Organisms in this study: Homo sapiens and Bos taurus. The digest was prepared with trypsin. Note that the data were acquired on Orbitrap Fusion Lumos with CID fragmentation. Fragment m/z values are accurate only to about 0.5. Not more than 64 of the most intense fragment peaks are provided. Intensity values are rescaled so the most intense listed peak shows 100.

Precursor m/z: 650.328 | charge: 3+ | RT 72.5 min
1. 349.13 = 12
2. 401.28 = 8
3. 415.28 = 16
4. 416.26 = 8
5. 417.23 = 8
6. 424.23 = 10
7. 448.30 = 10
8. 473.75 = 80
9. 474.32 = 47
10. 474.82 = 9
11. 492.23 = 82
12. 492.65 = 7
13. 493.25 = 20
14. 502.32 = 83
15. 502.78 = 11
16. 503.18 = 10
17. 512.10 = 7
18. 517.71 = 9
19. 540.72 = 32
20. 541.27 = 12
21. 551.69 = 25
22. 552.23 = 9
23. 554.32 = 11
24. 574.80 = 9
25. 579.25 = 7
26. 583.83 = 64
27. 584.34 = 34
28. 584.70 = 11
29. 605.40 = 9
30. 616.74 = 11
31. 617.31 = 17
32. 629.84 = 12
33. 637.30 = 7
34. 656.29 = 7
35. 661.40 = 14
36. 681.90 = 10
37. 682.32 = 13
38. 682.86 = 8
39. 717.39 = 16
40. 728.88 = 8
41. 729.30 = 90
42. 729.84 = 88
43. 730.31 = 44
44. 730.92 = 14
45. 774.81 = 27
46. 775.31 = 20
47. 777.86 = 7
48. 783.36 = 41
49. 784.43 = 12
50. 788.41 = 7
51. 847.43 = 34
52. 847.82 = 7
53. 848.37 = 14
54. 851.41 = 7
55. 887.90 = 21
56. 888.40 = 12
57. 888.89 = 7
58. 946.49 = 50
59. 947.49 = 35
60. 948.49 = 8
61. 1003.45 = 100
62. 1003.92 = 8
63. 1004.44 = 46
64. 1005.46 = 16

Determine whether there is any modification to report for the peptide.
Yes (a TMT 6/10/11-plex tag on the N-terminus).

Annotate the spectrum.
473.75: y7^2 or b7^2, 492.23: y4, 502.32: y8^2 or b8^2, 551.69: y9^2, 574.80: b9-H2O^2, 583.83: b9^2, 637.30: y5-H2O, 661.40: b5, 729.30: b11^2, 777.86: b12^2, 783.36: y6, 784.43: y6 M+1, 847.43: b6, 887.90: b14^2, 946.49: b7 or y7, 1003.45: y8

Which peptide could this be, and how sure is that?
[+229.1629]-VSSGTWVGYQYPGYR
Conf.: 99%

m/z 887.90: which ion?
Peak at m/z 887.90, assigned b14^2: the first 14 residues (VSSGTWVGYQYPGY), charge 2+.

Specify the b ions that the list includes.
b5, b6, b9, b11, b12 and b14.

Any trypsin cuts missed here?
Zero.

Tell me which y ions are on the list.
y4, y6, y8 and y9.